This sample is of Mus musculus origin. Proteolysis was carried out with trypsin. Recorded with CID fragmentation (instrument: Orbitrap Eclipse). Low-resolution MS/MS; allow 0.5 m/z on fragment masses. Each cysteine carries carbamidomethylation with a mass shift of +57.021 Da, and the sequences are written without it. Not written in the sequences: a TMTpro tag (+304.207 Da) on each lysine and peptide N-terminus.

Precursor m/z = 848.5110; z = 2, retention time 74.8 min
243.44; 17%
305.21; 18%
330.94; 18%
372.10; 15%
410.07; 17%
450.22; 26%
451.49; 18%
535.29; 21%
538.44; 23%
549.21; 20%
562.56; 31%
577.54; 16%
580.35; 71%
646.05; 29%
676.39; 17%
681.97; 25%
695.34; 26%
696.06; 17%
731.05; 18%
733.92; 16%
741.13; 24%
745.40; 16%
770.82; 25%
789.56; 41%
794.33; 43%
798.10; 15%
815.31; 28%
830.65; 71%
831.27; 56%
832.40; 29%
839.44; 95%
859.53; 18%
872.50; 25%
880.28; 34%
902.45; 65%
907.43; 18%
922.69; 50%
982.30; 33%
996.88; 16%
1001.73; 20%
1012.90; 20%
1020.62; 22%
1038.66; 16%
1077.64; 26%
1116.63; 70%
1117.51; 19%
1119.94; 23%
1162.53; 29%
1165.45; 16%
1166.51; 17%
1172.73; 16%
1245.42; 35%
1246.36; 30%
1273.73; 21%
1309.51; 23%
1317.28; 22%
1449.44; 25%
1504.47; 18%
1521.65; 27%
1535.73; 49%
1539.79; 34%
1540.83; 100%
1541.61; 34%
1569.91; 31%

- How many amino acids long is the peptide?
  Length: 10 residues.

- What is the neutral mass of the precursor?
  By the relation M = (m/z − 1.00728) × 2, M is 1695.007 Da.

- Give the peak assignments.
  451.49: y1 | 580.35: y2 | 695.34: y3 | 794.33: y4 | 907.43: y5 | 1020.62: y6 | 676.39: b4 | 789.56: b5 | 902.45: b6 | 1001.73: b7 | 1116.63: b8 | 1245.42: b9 | 549.21: a3 | 839.44: precursor-H2O(2+) | 1117.51: b8+i | 1246.36: b9+i

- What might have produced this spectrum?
  SGQVLLVDEK, 99%

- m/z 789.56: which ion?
  The signal at m/z 789.56 is annotated b5: the first 5 residues (SGQVL), charge 1+.